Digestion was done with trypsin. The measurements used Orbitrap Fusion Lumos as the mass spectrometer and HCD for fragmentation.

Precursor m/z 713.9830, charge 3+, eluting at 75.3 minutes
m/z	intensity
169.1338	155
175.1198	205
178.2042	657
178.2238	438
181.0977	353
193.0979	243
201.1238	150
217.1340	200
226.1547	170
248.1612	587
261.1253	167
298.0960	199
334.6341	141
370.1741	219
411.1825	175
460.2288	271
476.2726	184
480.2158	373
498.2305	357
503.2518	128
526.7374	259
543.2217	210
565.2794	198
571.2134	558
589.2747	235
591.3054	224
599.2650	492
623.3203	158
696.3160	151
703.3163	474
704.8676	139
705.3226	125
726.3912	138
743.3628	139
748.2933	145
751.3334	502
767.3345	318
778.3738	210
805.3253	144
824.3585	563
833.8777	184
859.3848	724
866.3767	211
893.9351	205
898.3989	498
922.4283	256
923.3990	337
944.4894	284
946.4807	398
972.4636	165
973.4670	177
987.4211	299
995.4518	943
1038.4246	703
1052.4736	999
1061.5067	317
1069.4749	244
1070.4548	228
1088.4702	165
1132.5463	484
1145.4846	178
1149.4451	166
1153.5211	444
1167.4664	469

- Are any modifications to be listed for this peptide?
  Yes, the peptide bears carbamidomethylation on C2, carbamidomethylation on C4 and carbamidomethylation on C13.

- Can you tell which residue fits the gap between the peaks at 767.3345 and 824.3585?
  Taking the difference yields 57.0240, in agreement with glycine (G), residue mass 57.0215.

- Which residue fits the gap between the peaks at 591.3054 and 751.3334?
  With a residue mass of 160.0306, cysteine (C) with carbamidomethylation matches the gap of 160.0280.

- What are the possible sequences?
  1. LC[Carbamidomethyl]HC[Carbamidomethyl]PVGYTGPFC[Carbamidomethyl]DLDTK (firm)

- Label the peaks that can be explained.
  y2 (248.1612); b5(2+) (334.6341); b3 (411.1825); y4 (476.2726); y8(2+) (498.2305); y9(2+) (526.7374); a4 (543.2217); b4 (571.2134); y5 (591.3054); y6 (751.3334); b6 (767.3345); b7 (824.3585); y7 (898.3989); b8 (987.4211); y8 (995.4518); y9 (1052.4736); b9-H2O (1070.4548); b9 (1088.4702); b10 (1145.4846); y10 (1153.5211)